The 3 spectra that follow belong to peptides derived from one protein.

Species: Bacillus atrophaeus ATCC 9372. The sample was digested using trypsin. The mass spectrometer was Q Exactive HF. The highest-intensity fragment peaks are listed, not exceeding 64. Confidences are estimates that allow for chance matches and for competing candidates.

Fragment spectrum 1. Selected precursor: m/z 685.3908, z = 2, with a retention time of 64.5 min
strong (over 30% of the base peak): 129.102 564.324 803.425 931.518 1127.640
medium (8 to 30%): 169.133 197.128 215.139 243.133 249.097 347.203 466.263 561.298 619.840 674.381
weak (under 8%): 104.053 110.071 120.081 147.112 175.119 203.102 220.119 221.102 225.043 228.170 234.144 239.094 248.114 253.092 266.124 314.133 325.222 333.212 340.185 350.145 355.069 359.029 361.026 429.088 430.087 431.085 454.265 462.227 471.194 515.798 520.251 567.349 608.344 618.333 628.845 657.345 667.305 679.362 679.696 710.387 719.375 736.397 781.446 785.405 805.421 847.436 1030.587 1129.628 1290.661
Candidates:
1. IEPVKEIVDTAR (0.99)
Fragment annotation:
mz,ion
169.133,internal-PV-CO
175.119,y1
197.128,internal-PV
215.139,a2
228.170,internal-VK
243.133,b2
325.222,internal-PVK
340.185,b3
347.203,y3
454.265,internal-EPVK
462.227,y4
466.263,y8++
515.798,y9++
561.298,y5
564.324,y10++
567.349,b5
619.840,y11-H2O++
628.845,y11++
674.381,y6
679.362,b6-NH3
803.425,y7
931.518,y8
1030.587,y9
1127.640,y10

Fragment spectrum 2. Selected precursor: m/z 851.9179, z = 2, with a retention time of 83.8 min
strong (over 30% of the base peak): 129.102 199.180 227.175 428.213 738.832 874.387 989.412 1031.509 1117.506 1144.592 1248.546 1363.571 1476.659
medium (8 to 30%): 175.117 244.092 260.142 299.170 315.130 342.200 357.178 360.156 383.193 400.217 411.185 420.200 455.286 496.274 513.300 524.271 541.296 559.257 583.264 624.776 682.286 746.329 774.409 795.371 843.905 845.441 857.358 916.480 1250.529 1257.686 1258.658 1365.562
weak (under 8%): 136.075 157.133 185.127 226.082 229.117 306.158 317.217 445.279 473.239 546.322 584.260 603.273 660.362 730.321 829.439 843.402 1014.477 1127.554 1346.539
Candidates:
1. IILDMKDQYYNMR (0.99)
Fragment annotation:
mz,ion
136.075,immonium Y
175.117,y1
199.180,a2
227.175,b2
229.117,internal-LD
244.092,internal-DQ
260.142,internal-MK
306.158,y2
342.200,internal-ILD
360.156,internal-LDM
420.200,y3
455.286,b4
473.239,internal-ILDM
559.257,y8++
583.264,y4
624.776,y9++
682.286,y10++
730.321,y11-NH3++
738.832,y11++
746.329,y5
795.371,y12++
829.439,b7
843.402,precursor-NH3++
843.905,precursor-NH3++ isotope
857.358,y6-NH3
874.387,y6
989.412,y7
1117.506,y8
1248.546,y9
1346.539,y10-NH3
1363.571,y10
1476.659,y11

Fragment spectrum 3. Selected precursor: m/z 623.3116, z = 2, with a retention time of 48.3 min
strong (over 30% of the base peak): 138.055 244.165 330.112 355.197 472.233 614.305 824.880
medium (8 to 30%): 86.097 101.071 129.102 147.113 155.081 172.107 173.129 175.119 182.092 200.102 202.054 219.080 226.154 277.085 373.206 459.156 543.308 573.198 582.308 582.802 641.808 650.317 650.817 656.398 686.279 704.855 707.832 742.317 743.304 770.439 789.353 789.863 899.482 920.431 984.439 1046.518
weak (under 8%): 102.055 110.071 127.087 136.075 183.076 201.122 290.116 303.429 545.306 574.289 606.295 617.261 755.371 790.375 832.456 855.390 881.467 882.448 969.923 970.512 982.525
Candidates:
1. QAM[Oxidation]ENLGIEPK (0.99)
Fragment annotation:
mz,ion
86.097,immonium L/I
101.071,a1
102.055,immonium E
129.102,y1-H2O
147.113,y1
172.107,a2
182.092,b2-H2O
183.076,b2-NH3
200.102,b2
219.080,internal-AM[Oxidation]
226.154,y2-H2O
244.165,y2
277.085,internal-M[Oxidation]E
330.112,b3-NH3
355.197,y3-H2O
373.206,y3
459.156,b4-NH3
543.308,y5
573.198,b5-NH3
614.305,precursor-H2O++
656.398,y6
686.279,b6-NH3
742.317,b7-H2O
743.304,b7-NH3
770.439,y7
881.467,y8-H2O
882.448,y8-NH3
899.482,y8
982.525,y9-CH4SO
984.439,b9-H2O
1046.518,y9

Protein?
Peptidase T (pepT, A0ABM5M2F4).

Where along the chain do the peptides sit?
IILDMKDQYYNMR (313-325), IEPVKEIVDTAR (328-339), QAMENLGIEPK (340-350).

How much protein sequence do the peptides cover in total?
Residues covered: 36; residues in the protein: 410; coverage: 9%.